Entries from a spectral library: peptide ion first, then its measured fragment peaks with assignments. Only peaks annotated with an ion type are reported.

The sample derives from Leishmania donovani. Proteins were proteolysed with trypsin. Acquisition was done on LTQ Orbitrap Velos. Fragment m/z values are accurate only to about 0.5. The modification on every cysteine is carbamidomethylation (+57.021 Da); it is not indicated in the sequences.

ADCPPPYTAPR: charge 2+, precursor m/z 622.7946
187.09:8 = b2
343.27:23 = y3
347.08:44 = b3
444.17:30 = b4 or y4
587.24:17 = y10^2
704.39:11 = y6
783.41:14 = y7-18 or b7-18
801.43:51 = y7
898.48:100 = y8
955.43:7 = b9-18
973.46:18 = b9
Estimated confidence: high, 99%